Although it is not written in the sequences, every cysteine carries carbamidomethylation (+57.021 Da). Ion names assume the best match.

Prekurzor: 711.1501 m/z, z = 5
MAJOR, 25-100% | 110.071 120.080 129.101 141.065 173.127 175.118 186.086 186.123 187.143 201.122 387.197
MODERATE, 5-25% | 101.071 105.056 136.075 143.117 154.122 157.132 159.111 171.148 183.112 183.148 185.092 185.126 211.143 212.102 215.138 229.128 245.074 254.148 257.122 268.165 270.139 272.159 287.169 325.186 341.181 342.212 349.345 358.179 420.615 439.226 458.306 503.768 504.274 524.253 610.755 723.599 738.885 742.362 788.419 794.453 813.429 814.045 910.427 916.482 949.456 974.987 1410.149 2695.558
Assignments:
F immonium 120.08
b_3 186.09
y_1 175.12
H immonium 110.07
y_3 387.20
b_4 257.12
y_6 742.36
y_4 524.25
internal-ALS-H2O 254.15
b_6-H2O 439.23
internal-TGK 287.17
a_4 229.13
internal-ALS 272.16
internal-PIM[Oxidation] 358.18
Top hit: GGAALSIASVTGKPIM[Oxidation]FASNGEKLDDFDAFHPDR as its M+1 isotope 0.55; anything else 0.45
Precursor neutral mass: 3550.714 Da (M+1 peak)

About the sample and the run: The analysed material came from Streptomyces coelicolor A3(2). The study tests whether the antibiotic-responsive transcription factor WblC (WhiB7) changes the protein composition of ribosomes during tetracycline stress in Streptomyces coelicolor. 70S ribosome fractions from untreated wild type, tetracycline-treated wild type and tetracycline-treated ΔwblC cells were compared by label-free quantitative proteomics. The sample: strain: A3(2); material: 70S ribosome fraction; genotype: wild type; treatment: untreated. Peptides were produced with trypsin as the protease. Data were collected with HCD fragmentation on Q Exactive.